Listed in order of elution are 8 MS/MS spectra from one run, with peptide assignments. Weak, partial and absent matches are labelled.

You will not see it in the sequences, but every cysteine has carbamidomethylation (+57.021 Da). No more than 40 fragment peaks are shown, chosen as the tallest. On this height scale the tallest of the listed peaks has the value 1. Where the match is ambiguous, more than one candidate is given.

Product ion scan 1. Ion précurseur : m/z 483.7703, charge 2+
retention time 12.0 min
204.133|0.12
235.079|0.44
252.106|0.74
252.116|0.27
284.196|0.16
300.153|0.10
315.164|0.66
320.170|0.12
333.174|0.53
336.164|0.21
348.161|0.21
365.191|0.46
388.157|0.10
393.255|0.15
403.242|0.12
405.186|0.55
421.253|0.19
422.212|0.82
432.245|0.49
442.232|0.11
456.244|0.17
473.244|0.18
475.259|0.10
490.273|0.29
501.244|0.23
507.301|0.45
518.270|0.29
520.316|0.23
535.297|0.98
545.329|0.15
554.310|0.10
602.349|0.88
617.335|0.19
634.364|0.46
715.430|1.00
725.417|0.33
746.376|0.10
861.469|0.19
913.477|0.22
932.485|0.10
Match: NHLGLVEGK (0.99)
Mods: none; Monoisotopic mass: 965.5294 Da; Mass error: -3.5 ppm; Matched intensity: 76%
Fragment matches:
204.133	y2
333.174	y3
432.245	y4
545.329	y5
602.349	y6
715.430	y7
252.106	b2
365.191	b3
422.212	b4
535.297	b5
634.364	b6
315.164	y3-18
235.079	b2-17
348.161	b3-17
405.186	b4-17
518.270	b5-17
617.335	b6-17
746.376	b7-17
507.301	a5
475.259	precursor-17^2+
284.196	int LGL
421.253	int HLGL

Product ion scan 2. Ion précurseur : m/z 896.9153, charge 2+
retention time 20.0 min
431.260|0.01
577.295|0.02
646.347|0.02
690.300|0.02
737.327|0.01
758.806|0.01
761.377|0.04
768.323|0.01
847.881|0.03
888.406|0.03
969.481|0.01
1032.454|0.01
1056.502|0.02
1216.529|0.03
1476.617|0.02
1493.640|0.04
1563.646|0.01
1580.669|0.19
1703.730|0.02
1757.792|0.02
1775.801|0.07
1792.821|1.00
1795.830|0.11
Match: VISNYCSAHDNTGNLK (0.99)
Mods: only the fixed ones; Monoisotopic mass: 1791.8210 Da; Mass error: -2.8 ppm; Matched intensity: 85%
Fragment matches:
431.260	y4
646.347	y6
761.377	y7
969.481	y9
1056.502	y10
1216.529	y11
690.300	y12^2+
1493.640	y13
1580.669	y14
577.295	b5
737.327	b6
1032.454	b9
1476.617	y13-17
1563.646	y14-17
758.806	b14-17^2+
888.406	precursor-17^2+
1792.821	precursor

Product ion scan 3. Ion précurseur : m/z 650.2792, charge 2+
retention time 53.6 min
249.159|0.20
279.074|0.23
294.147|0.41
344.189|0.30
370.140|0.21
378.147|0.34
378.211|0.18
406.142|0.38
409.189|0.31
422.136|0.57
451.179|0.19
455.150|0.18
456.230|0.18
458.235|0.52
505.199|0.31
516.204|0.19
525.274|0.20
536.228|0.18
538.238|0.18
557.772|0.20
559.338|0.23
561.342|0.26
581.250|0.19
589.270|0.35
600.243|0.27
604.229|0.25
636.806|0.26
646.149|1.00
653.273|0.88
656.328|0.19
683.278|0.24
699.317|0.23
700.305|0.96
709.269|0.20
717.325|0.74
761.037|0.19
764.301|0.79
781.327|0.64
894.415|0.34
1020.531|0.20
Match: (pyro)-QMYLQMNNM(ox)K (0.75); else (pyro)-QMYLQM(ox)NNMK (0.15)
Fragment matches, taking the likeliest candidate:
294.147	y2
653.273	y5
781.327	y6
894.415	y7
406.142	b3
344.189	y3-64
458.235	y4-64
589.270	y5-64
764.301	y6-17
378.147	a3

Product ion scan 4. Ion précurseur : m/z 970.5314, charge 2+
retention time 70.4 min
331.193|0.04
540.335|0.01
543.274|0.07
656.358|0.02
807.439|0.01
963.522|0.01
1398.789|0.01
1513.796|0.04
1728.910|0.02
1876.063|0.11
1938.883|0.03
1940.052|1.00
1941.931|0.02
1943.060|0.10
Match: VLDVLMM(ox)QKPIIPDPSK (0.55); else VLDVLM(ox)MQKPIIPDPSK (0.35)
Fragment matches, taking the likeliest candidate:
331.193	y3
543.274	y5
656.358	y6
1513.796	y13
540.335	b5
1940.052	precursor

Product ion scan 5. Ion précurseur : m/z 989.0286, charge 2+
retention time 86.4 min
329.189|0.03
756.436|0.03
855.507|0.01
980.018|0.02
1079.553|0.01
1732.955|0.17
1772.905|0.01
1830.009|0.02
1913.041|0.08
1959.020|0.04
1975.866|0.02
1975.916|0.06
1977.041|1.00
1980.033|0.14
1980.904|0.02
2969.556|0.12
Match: M(ox)PPPDDLNLLVQLSVPGR (0.90)
Mods: oxidation on M1; Monoisotopic mass: 1976.0401 Da; Mass error: +1.3 ppm; Matched intensity: 72%
Fragment matches:
329.189	y3
756.436	y7
855.507	y8
1732.955	y16
1830.009	y17
980.018	precursor-18^2+
1977.041	precursor

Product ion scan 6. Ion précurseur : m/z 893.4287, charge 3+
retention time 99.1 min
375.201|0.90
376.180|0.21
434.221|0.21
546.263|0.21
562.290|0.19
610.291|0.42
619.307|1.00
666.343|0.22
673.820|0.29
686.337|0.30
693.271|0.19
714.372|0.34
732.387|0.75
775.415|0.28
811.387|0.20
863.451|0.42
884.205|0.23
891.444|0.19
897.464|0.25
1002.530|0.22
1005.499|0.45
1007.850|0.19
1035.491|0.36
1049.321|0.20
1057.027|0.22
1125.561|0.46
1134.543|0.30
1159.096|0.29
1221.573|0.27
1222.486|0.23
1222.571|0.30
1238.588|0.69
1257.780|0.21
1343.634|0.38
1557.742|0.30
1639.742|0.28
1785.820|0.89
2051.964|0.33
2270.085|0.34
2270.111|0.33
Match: NIFFSPFSVSM(ox)ALSELCLGAGGETK (0.90)
Mods: oxidation on M11; Monoisotopic mass: 2677.2768 Da; Mass error: -4.7 ppm; Matched intensity: 41%
Fragment matches:
434.221	y4
619.307	y7
732.387	y8
1005.499	y10
1134.543	y11
1221.573	y12
1639.742	y16
1035.491	y20^2+
375.201	b3
714.372	y8-18
811.387	y16-18^2+
2051.964	y20-18
1222.571	y12 13C

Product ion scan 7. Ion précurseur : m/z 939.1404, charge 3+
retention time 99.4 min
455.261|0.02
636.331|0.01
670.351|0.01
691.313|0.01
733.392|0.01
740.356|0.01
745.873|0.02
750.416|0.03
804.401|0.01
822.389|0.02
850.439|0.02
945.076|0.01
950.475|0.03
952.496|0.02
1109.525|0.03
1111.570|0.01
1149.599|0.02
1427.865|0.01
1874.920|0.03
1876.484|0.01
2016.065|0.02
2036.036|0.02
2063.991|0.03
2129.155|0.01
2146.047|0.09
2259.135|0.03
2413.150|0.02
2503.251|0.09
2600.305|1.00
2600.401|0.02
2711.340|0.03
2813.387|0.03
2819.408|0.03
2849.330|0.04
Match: SQPPFLPLMVESFYEVTGDKDFLR (0.60)
Fragment matches:
850.439	y7
2146.047	y18
2259.135	y19
2503.251	y21
2600.305	y22
670.351	b6
2711.340	y23-17
455.261	int PPFL

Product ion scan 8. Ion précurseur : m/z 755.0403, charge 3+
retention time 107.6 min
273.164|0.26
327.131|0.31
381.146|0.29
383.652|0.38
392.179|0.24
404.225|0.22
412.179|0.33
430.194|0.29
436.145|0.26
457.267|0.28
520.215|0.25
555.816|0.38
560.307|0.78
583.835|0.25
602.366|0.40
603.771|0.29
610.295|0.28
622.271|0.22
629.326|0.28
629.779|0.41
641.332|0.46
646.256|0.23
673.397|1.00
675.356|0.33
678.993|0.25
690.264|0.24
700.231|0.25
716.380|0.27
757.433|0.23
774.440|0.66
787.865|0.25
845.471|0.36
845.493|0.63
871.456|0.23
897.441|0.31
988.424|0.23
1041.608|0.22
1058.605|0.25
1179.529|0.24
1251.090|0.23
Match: AFLEVNEEGSEAAAATAVVATGR (0.90)
Mods: none; Monoisotopic mass: 2262.1128 Da; Mass error: -6.1 ppm; Matched intensity: 34%
Fragment matches:
404.225	y4
602.366	y6
673.397	y7
774.440	y8
845.493	y9
1058.605	y12
560.307	b5
757.433	y8-17
629.326	y14-17^2+

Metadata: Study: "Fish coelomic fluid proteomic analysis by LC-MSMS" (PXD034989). Digested with trypsin. MS instrument: timsTOF Pro.